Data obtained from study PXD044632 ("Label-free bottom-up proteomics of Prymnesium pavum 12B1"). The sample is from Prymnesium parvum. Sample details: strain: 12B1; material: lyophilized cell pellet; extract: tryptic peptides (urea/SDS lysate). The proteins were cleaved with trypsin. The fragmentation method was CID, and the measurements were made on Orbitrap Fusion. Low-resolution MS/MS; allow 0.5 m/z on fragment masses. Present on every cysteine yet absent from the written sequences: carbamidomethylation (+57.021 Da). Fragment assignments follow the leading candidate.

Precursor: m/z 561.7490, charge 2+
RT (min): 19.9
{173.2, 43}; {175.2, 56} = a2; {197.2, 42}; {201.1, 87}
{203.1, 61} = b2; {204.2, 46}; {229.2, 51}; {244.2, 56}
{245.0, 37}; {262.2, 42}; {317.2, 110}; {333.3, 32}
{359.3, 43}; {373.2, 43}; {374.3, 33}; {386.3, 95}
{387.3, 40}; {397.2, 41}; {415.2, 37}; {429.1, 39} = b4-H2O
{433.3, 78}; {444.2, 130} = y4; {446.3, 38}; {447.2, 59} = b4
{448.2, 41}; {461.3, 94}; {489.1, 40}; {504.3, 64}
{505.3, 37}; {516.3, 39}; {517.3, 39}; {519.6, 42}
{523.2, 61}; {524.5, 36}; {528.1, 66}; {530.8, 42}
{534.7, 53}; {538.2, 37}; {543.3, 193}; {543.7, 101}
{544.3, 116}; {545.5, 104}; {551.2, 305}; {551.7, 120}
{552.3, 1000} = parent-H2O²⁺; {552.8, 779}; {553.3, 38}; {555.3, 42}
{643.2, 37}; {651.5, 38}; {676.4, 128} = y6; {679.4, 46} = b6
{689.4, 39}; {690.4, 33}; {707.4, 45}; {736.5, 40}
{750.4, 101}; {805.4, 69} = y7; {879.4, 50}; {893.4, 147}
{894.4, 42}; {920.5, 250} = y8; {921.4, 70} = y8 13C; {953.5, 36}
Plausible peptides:
1) TTDEMTPAEK - high
Modifications: none | Theoretical neutral mass: 1121.4911 Da | Precursor mass error: -6.8 ppm | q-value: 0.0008 | Source protein: Uncharacterized protein (AB1Y20_004032, A0AB34J8I4) | Residues the ladder does not order: M5-T6, P7-K10